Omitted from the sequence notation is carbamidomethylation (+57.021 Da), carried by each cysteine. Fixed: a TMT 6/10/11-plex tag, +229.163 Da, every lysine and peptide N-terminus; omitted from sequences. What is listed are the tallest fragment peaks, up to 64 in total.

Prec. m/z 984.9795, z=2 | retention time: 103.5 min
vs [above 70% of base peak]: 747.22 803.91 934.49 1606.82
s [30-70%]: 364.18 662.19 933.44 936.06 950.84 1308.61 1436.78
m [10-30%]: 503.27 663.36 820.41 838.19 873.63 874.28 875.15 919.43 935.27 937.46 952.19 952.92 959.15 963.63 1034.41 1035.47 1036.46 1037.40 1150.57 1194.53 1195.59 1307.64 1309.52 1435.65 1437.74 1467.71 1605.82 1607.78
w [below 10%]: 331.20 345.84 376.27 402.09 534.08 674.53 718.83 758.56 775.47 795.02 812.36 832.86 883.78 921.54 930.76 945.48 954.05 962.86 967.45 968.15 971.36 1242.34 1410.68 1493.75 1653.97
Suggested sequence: SWGPYITCIQGLCAN, very strong, 99%
Calculated mass: 1967.9436 Da
Error: +0.4 ppm
Share of listed intensity explained: 23%
Bonds covered: 8 of 14
Organism: Homo sapiens
Measured neutral mass: 1967.944 Da
Cleavage: one end was not made by the enzyme
Order not shown by the fragments: S1-W2, G3-Y5, G11-L12, C13-N15
Assigned peaks: b6+ at 933.44, y3+ at 364.18, y6+ at 662.19, y9+ at 1036.46, b12+ at 1605.82, b7+ at 1034.41, b9+ at 1307.64, b10+ at 1435.65, b2+ at 503.27, b5+ at 820.41, b8+ at 1194.53, y7+ at 775.47, y5+ at 534.08

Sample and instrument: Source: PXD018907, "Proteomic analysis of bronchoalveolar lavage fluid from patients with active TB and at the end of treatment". Source organism: Homo sapiens. Protease used: trypsin. Spectra from Orbitrap Fusion Lumos, fragmentation method CID. The fragment scans are low resolution (about ±0.5 m/z).